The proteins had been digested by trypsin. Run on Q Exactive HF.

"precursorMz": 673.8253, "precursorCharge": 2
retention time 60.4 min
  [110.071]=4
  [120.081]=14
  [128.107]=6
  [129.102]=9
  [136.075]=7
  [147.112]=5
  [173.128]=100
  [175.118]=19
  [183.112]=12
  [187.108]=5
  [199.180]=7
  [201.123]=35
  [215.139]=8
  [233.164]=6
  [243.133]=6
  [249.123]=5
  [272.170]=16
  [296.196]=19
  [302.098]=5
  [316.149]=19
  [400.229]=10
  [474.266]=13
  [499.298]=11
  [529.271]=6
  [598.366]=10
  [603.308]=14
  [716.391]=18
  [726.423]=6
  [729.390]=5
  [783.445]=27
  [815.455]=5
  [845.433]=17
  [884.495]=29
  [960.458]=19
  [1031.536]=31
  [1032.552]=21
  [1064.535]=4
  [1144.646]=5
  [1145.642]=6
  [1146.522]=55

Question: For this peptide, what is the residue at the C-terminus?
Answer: R (arginine).

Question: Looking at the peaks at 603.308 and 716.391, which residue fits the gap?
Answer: The distance between the peaks is 113.083, which fits the residue mass of leucine or isoleucine (L/I), 113.084.

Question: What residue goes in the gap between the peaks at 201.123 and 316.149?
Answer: The residue matching the gap of 115.026 is aspartate (D), residue mass 115.027.

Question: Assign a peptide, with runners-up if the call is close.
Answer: SIDADELEAIDR [0.99]

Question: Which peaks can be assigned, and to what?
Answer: 173.13 = a2, 175.12 = y1, 183.11 = b2-H2O, 201.12 = b2, 215.14 = int(EL-CO), 243.13 = int(EL), 302.10 = int(DAD), 316.15 = b3, 474.27 = y4, 603.31 = y5, 716.39 = y6, 845.43 = y7, 960.46 = y8, 1146.52 = y10

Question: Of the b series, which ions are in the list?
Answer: b2 and b3.